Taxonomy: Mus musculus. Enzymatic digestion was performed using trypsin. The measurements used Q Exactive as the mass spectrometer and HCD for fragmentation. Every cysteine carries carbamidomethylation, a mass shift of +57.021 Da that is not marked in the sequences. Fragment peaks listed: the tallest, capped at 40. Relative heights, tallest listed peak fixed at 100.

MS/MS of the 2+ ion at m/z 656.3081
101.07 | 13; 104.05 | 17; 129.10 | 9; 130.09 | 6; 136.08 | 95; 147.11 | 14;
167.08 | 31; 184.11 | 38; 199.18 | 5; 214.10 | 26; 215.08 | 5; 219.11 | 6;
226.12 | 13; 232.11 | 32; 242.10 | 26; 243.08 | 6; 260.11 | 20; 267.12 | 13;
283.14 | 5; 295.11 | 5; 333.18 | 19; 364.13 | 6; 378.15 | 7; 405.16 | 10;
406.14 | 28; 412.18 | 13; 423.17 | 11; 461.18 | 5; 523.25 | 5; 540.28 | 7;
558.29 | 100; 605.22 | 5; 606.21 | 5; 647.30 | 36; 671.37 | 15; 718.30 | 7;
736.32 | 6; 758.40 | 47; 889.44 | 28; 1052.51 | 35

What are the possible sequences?
QMYMSLPQGEK - 99%

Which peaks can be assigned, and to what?
147.11 y1 | 333.18 y3 | 558.29 y5 | 671.37 y6 | 758.40 y7 | 889.44 y8 | 1052.51 y9 | 260.11 b2 | 423.17 b3 | 129.10 y1-H2O | 130.09 y1-NH3 | 540.28 y5-H2O | 242.10 b2-H2O | 243.08 b2-NH3 | 405.16 b3-H2O | 406.14 b3-NH3 | 736.32 b6-H2O | 101.07 a1 | 232.11 a2 | 647.30 precursor-H2O^2 | 226.12 internal-PQ | 267.12 internal-MY-CO | 283.14 internal-PQG | 295.11 internal-MY | 412.18 internal-PQGE | 104.05 imm(M) | 136.08 imm(Y)